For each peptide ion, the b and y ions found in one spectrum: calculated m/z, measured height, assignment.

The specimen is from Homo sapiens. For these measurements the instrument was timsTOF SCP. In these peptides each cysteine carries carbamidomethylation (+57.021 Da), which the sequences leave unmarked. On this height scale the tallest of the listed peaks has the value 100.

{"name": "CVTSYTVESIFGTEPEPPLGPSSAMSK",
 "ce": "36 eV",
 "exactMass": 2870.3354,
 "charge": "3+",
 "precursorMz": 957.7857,
 "mzs": [234.1448,260.1064,361.1540,365.1853,436.2224,448.1860,487.7524,523.2545,536.2788,610.2865,611.2494,649.3265,707.3392,712.2971,713.8478,764.3607,764.3716,792.8823,811.3655,866.4166,877.4448,940.4081,966.4746,974.4976,1027.4401,1071.5503,1140.5242,1297.6456,1306.6255,1445.6617],
 "intensities": [35.4,37.3,41.6,47.8,25.5,23.6,46.0,41.6,100.0,47.8,22.4,60.3,24.2,23.6,42.8,15.5,25.5,28.0,31.7,31.1,44.1,39.7,31.1,24.8,6.2,28.6,46.0,46.6,21.7,23.6],
 "ann": ["y2","b2","b3","y3","y4","b4","y10 2+","y5","y11 2+","y6","b5","y13 2+","y7","b6","y14 2+","y8","y15 2+","y16 2+","b7","y17 2+","y9","b8","y19 2+","y10","b9","y11","b10","y13","y25 2+","b13"]}

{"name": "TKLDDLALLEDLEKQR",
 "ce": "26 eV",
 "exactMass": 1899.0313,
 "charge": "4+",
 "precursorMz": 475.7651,
 "mzs": [230.1499,303.1775,337.2032,343.2340,343.6896,394.7167,431.2725,458.2609,459.2380,515.7800,560.3151,572.3220,573.2878,607.8406,614.3270,673.3992,686.3719,757.4091,779.4096,788.4261,870.4931,917.4687,1030.5527],
 "intensities": [18.7,22.0,30.8,40.6,28.0,36.5,79.9,15.0,33.2,100.0,50.9,46.3,73.8,34.1,4.2,62.6,60.7,11.2,24.8,38.3,27.6,28.0,24.8],
 "ann": ["b2","y2","y5 2+","b3","b6 2+","y6 2+","y3","b4","y7 2+","y8 2+","y4","y9 2+","b5","y10 2+","b11 2+","y5","b6","b7","y13 2+","y6","b8","y7","y8"]}

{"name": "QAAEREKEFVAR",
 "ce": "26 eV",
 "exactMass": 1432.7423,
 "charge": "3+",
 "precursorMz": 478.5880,
 "mzs": [311.1714,345.2245,492.2929,517.7907,582.3120,617.8306,621.3355,653.3491,685.3264,749.4304],
 "intensities": [34.2,65.8,26.3,26.3,30.3,47.4,32.2,100.0,50.0,25.7],
 "ann": ["y5 2+","y3","y4","y8 2+","y9 2+","y10 2+","y5","y11 2+","b6","y6"]}

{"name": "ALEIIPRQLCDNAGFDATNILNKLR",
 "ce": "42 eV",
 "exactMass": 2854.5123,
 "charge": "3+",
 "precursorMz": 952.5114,
 "mzs": [288.2030,314.1711,416.2980,427.2551,435.7796,486.3035,521.8220,530.3409,540.3392,643.4250,681.3804,712.3718,716.8990,756.5090,773.9205,793.4930,870.5519,971.5997,1157.6637,1158.5975],
 "intensities": [32.4,41.7,47.2,28.7,55.6,100.0,77.8,40.7,58.3,42.6,67.6,62.1,63.9,21.3,38.9,46.3,27.8,22.2,57.4,30.6],
 "ann": ["y2","b3","y3","b4","y7 2+","y8 2+","y9 2+","y4","b5","y5","y12 2+","b12 2+","y13 2+","y6","y14 2+","b7","y7","y8","y10","y20 2+"]}

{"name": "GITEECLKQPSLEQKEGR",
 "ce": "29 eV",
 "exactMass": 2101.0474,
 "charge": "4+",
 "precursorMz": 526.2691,
 "mzs": [232.1404,309.1719,361.1830,373.6932,430.2352,473.7513,489.2780,522.2776,530.2457,530.2606,586.3069,617.3365,650.3544,706.8964,746.3792,786.9117,859.4632,946.4952,966.4782,1043.5480],
 "intensities": [18.2,25.2,33.2,44.4,60.7,34.6,53.3,48.1,25.7,4.2,13.5,100.0,46.7,15.0,50.5,27.6,17.8,13.1,10.3,20.6],
 "ann": ["y2","y5 2+","y3","y6 2+","y7 2+","y8 2+","y4","y9 2+","b5","b9 2+","y10 2+","y5","y11 2+","y12 2+","y6","y13 2+","y7","y8","y16 2+","y9"]}

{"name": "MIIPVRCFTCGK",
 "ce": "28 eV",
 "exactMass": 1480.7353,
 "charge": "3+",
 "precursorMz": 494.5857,
 "mzs": [364.1649,465.2126,562.7706,612.2810,619.3126,675.8547,1124.5339],
 "intensities": [34.0,25.2,100.0,18.0,60.2,36.9,4.9],
 "ann": ["y3","y4","y9 2+","y5","y10 2+","y11 2+","y9"]}

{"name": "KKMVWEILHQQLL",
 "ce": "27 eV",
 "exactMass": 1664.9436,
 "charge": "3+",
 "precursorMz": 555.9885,
 "mzs": [388.2377,401.7177,487.3061,514.8017,638.3621,647.3605,673.3854,711.3897,751.4461,767.9318,802.4280,864.5302,1028.5962],
 "intensities": [40.9,41.9,100.0,60.0,20.9,21.9,32.4,39.0,47.6,81.0,56.2,47.6,35.2],
 "ann": ["b3","b6 2+","b4","b8 2+","y5","b10 2+","b5","b11 2+","y6","b12 2+","b6","y7","b8"]}

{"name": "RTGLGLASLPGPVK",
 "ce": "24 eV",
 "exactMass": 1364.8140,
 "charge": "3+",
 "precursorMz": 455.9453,
 "mzs": [299.6872,378.7218,400.2554,428.2616,485.2831,497.3082,598.3671,669.4042,756.4363,768.4614],
 "intensities": [47.0,50.4,100.0,51.3,33.3,86.3,49.6,7.7,44.4,40.2],
 "ann": ["b6 2+","b8 2+","y4","b4","b5","y5","b6","b7","b8","y8"]}